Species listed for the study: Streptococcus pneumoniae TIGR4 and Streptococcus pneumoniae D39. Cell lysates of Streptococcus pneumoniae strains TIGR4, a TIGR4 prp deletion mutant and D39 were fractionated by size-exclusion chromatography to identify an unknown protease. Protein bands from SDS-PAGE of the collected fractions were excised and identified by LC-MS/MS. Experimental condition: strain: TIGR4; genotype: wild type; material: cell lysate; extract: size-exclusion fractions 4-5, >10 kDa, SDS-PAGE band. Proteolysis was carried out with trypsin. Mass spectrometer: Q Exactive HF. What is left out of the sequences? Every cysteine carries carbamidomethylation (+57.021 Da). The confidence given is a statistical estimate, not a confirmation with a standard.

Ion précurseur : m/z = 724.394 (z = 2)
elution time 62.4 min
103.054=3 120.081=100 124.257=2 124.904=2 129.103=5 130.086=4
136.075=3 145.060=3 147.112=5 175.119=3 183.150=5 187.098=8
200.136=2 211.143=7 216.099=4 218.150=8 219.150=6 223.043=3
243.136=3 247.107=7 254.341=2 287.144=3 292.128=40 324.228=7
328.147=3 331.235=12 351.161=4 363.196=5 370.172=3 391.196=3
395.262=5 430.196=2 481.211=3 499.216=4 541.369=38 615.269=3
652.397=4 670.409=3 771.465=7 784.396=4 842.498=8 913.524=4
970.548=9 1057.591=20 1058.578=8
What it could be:
- SGFVSGAATEPILAK - 99%
Molecular formula: C65H106N16O21
Calculated monoisotopic mass: 1446.7718 Da
Backbone bonds with an ion: 12 of 14
Protein match: Pullulanase, type I (pulA, A0A0H2ZLE5)
Residues: 532-546
Precursor neutral mass: 1446.773 Da
Peak identities: imm F 120.08, y1-H2O 129.10, y1-NH3 130.09, b2 145.06, y1 147.11, internal-PI-CO 183.15, internal-PI 211.14, internal-SGA 216.10, y2 218.15, b3 292.13, internal-PIL 324.23, internal-TEP 328.15, y3 331.24, b4 391.20, internal-PILA 395.26, y5 541.37, y6-H2O 652.40, y6 670.41, y7 771.47, y8 842.50, y9 913.52, y10 970.55, y11 1057.59